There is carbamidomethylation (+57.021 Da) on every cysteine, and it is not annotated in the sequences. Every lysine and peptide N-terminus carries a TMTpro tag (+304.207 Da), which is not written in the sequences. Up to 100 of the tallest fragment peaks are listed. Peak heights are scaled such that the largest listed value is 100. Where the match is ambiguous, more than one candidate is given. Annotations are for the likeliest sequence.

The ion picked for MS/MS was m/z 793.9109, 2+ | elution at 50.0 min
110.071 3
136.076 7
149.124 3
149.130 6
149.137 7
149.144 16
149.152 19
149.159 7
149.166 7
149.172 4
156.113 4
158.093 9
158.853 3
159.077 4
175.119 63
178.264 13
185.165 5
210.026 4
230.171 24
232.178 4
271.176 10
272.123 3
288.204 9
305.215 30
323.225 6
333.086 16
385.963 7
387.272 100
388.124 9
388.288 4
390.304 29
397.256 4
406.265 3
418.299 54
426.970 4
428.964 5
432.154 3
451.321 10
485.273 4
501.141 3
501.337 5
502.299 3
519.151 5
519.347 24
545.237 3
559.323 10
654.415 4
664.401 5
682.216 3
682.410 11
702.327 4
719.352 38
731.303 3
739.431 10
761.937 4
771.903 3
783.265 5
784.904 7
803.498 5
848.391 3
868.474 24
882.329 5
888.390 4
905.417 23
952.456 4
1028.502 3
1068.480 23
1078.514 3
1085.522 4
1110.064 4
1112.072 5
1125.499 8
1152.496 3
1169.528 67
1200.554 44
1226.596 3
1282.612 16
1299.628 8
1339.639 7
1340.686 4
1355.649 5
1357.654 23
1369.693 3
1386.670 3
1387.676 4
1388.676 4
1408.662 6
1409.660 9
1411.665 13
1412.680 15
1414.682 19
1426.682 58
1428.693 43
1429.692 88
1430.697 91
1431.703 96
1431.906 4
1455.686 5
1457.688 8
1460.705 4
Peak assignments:
175.119	y1+ +R
288.204	y2+ +L
387.272	y3+ +V
502.299	y4+ +D
559.323	y5+ +G
719.352	y6+ +C
848.391	y7+ +Q[Deamidated]
905.417	y8+ +G
1068.480	y9+ +Y
1169.528	y10+ +T
418.299	b1+ +I
519.347	b2+ +T
682.410	b3+ +Y
739.431	b4+ +G
868.474	b5+ +Q[Deamidated]
1028.502	b6+ +C
1085.522	b7+ +G
1200.554	b8+ +D
1299.628	b9+ +V
158.093	y1-NH3+
271.176	y2-NH3+
485.273	y4-NH3+
702.327	y6-NH3+
888.390	y8-NH3+
1152.496	y10-NH3+
501.337	b2-H2O+
664.401	b3-H2O+
390.304	a1+
654.415	a3+
784.904	precursor-H2O++
272.123	internal-GDV
333.086	internal-CGD
432.154	internal-CGDV
136.076	imm Y
305.215	cleaved tag
Matches:
- ITYGQ[Deamidated]CGDVLR - 99%
Formula: C62[13C]7H112N16[15N]2O22S
Calculated monoisotopic mass: 1585.8095 Da
Bonds covered: 10 of 10
Precursor neutral mass: 1585.807 Da
Order not fixed by the main ion series: none

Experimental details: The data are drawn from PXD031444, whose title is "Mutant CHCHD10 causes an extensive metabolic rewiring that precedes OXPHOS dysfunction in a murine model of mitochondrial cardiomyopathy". Source organism: Mus musculus. Recorded for this sample: material: heart. Digested with trypsin. Acquisition details: instrument Orbitrap Fusion Lumos, fragmentation HCD.